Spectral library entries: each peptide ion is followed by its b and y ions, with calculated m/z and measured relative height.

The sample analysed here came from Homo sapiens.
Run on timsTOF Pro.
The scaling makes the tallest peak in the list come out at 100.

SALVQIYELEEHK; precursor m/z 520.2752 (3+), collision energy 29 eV
mass_to_charge = 272.160 I = 95 assignment = b3
mass_to_charge = 284.172 I = 85 assignment = y2
mass_to_charge = 371.229 I = 50 assignment = b4
mass_to_charge = 392.695 I = 50 assignment = y6(2+)
mass_to_charge = 413.214 I = 56 assignment = y3
mass_to_charge = 474.227 I = 90 assignment = y7(2+)
mass_to_charge = 542.257 I = 79 assignment = y4
mass_to_charge = 612.372 I = 72 assignment = b6
mass_to_charge = 644.333 I = 100 assignment = y10(2+)
mass_to_charge = 655.341 I = 80 assignment = y5
mass_to_charge = 775.435 I = 52 assignment = b7
mass_to_charge = 784.384 I = 37 assignment = y6
mass_to_charge = 904.477 I = 60 assignment = b8
mass_to_charge = 947.447 I = 76 assignment = y7
mass_to_charge = 1060.531 I = 32 assignment = y8
mass_to_charge = 1188.589 I = 37 assignment = y9

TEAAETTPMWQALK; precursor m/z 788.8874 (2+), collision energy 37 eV
mass_to_charge = 231.098 I = 98 assignment = b2
mass_to_charge = 373.172 I = 82 assignment = b4
mass_to_charge = 502.214 I = 53 assignment = b5
mass_to_charge = 603.262 I = 55 assignment = b6
mass_to_charge = 704.310 I = 67 assignment = b7
mass_to_charge = 776.412 I = 63 assignment = y6
mass_to_charge = 873.465 I = 76 assignment = y7
mass_to_charge = 974.513 I = 72 assignment = y8
mass_to_charge = 1075.560 I = 100 assignment = y9
mass_to_charge = 1204.603 I = 82 assignment = y10
mass_to_charge = 1275.640 I = 8 assignment = y11
mass_to_charge = 1346.677 I = 73 assignment = y12

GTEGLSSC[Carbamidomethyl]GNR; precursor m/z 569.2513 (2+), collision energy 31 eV
mass_to_charge = 346.183 I = 56 assignment = y3
mass_to_charge = 506.214 I = 39 assignment = y4
mass_to_charge = 545.257 I = 29 assignment = b6
mass_to_charge = 593.246 I = 39 assignment = y5
mass_to_charge = 680.278 I = 100 assignment = y6
mass_to_charge = 850.384 I = 26 assignment = y8
mass_to_charge = 979.426 I = 72 assignment = y9

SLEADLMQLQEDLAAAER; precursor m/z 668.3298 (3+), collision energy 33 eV
mass_to_charge = 330.166 I = 46 assignment = b3
mass_to_charge = 375.199 I = 52 assignment = y3
mass_to_charge = 446.236 I = 43 assignment = y4
mass_to_charge = 516.230 I = 47 assignment = b5
mass_to_charge = 517.273 I = 85 assignment = y5
mass_to_charge = 629.314 I = 51 assignment = b6
mass_to_charge = 630.357 I = 55 assignment = y6
mass_to_charge = 744.380 I = 61 assignment = y13(2+)
mass_to_charge = 745.384 I = 100 assignment = y7
mass_to_charge = 760.355 I = 90 assignment = b7
mass_to_charge = 874.427 I = 47 assignment = y8
mass_to_charge = 888.413 I = 36 assignment = b8
mass_to_charge = 1002.485 I = 67 assignment = y9
mass_to_charge = 1115.569 I = 26 assignment = y10
mass_to_charge = 1243.628 I = 42 assignment = y11
mass_to_charge = 1258.598 I = 25 assignment = b11

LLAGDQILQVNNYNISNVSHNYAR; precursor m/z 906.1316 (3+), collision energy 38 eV
mass_to_charge = 227.175 I = 60 assignment = b2
mass_to_charge = 580.794 I = 55 assignment = y10(2+)
mass_to_charge = 660.321 I = 47 assignment = y5
mass_to_charge = 711.404 I = 73 assignment = b7
mass_to_charge = 747.353 I = 65 assignment = y6
mass_to_charge = 776.369 I = 76 assignment = y13(2+)
mass_to_charge = 824.488 I = 58 assignment = b8
mass_to_charge = 882.924 I = 37 assignment = y15(2+)
mass_to_charge = 946.954 I = 42 assignment = y16(2+)
mass_to_charge = 1003.496 I = 100 assignment = y17(2+)
mass_to_charge = 1047.497 I = 60 assignment = y9
mass_to_charge = 1051.615 I = 26 assignment = b10
mass_to_charge = 1060.038 I = 38 assignment = y18(2+)
mass_to_charge = 1160.581 I = 20 assignment = y10
mass_to_charge = 1210.091 I = 52 assignment = y21(2+)
mass_to_charge = 1245.610 I = 64 assignment = y22(2+)
mass_to_charge = 1437.687 I = 43 assignment = y12

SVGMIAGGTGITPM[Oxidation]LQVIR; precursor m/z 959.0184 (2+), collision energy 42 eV
mass_to_charge = 375.170 I = 54 assignment = b4
mass_to_charge = 488.254 I = 63 assignment = b5
mass_to_charge = 515.330 I = 53 assignment = y4
mass_to_charge = 559.291 I = 100 assignment = b6
mass_to_charge = 616.312 I = 41 assignment = b7
mass_to_charge = 628.414 I = 73 assignment = y5
mass_to_charge = 673.334 I = 84 assignment = b8
mass_to_charge = 774.381 I = 50 assignment = b9
mass_to_charge = 831.403 I = 25 assignment = b10
mass_to_charge = 872.502 I = 27 assignment = y7
mass_to_charge = 944.487 I = 30 assignment = b11
mass_to_charge = 973.550 I = 57 assignment = y8
mass_to_charge = 1045.535 I = 28 assignment = b12
mass_to_charge = 1143.655 I = 52 assignment = y10
mass_to_charge = 1301.725 I = 29 assignment = y12
mass_to_charge = 1358.746 I = 26 assignment = y13
mass_to_charge = 1402.707 I = 6 assignment = b15
mass_to_charge = 1429.783 I = 34 assignment = y14

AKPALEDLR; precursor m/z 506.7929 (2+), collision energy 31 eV
mass_to_charge = 288.203 I = 5 assignment = y2
mass_to_charge = 297.192 I = 6 assignment = b3
mass_to_charge = 368.229 I = 4 assignment = b4
mass_to_charge = 403.230 I = 6 assignment = y3
mass_to_charge = 532.273 I = 12 assignment = y4
mass_to_charge = 645.357 I = 53 assignment = y5
mass_to_charge = 716.394 I = 52 assignment = y6
mass_to_charge = 725.383 I = 6 assignment = b7
mass_to_charge = 813.446 I = 100 assignment = y7
mass_to_charge = 941.541 I = 5 assignment = y8

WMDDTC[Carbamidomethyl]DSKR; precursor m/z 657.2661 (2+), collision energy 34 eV
mass_to_charge = 390.246 I = 92 assignment = y3
mass_to_charge = 766.351 I = 52 assignment = y6
mass_to_charge = 881.378 I = 49 assignment = y7
mass_to_charge = 996.405 I = 100 assignment = y8
mass_to_charge = 1127.446 I = 58 assignment = y9
mass_to_charge = 1139.413 I = 58 assignment = b9